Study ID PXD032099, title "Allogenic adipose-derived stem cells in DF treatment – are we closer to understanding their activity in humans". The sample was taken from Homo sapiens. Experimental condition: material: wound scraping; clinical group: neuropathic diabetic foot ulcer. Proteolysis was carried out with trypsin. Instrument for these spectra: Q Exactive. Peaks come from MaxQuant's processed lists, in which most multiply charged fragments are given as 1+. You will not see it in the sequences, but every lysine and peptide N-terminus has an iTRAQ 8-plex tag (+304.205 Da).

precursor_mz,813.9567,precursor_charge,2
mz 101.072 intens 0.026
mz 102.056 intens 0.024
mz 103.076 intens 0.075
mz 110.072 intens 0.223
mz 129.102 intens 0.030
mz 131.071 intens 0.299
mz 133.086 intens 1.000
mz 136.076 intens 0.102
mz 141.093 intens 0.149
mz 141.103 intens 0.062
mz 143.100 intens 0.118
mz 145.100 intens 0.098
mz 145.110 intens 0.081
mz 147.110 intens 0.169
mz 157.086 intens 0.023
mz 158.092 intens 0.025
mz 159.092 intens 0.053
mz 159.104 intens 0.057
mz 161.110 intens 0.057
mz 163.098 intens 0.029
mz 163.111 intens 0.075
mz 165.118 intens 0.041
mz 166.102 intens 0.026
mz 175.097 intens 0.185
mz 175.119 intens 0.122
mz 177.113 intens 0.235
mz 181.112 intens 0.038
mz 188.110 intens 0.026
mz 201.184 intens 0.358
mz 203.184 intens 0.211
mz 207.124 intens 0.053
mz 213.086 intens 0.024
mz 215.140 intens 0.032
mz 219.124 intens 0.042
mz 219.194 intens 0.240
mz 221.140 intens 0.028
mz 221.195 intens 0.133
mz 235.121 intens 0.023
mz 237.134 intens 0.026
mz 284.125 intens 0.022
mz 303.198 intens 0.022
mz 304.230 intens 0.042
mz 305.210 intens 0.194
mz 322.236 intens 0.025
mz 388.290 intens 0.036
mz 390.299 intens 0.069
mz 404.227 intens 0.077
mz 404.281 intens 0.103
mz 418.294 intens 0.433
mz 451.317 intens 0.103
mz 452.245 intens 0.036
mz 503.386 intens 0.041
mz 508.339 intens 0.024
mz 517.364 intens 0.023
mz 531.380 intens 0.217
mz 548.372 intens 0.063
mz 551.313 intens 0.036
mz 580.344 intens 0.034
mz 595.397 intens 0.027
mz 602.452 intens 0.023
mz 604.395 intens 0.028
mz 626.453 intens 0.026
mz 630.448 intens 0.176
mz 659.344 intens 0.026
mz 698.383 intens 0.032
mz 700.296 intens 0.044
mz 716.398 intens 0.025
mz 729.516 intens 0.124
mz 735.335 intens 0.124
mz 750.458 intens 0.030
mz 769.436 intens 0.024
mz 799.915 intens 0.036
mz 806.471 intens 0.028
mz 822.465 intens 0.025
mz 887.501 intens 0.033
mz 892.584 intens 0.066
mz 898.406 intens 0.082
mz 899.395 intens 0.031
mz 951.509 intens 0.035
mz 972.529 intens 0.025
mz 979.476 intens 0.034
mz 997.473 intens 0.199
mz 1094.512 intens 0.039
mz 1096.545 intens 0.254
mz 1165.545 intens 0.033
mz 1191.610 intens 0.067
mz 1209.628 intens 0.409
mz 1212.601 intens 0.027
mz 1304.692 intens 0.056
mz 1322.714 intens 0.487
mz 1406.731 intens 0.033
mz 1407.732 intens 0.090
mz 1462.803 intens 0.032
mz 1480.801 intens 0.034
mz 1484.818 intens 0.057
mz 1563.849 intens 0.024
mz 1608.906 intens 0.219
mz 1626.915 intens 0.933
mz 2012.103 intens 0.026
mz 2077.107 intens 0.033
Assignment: LLVHQRM(diox)HTR
Estimated probability: 0.30
Neutral mass: 1625.899 Da
Explained peaks: 101.072 -> Imm-Q, 110.072 -> Imm-H, 158.092 -> y1-NH3, 175.119 -> y1, 305.210 -> tag ion, 390.299 -> a1, 418.294 -> b1, 503.386 -> a2, 531.380 -> b2, 602.452 -> a3, 630.448 -> b3, 979.476 -> y7-H2O, 997.473 -> y7, 1096.545 -> y8, 1191.610 -> y9-H2O, 1209.628 -> y9, 1626.915 -> parent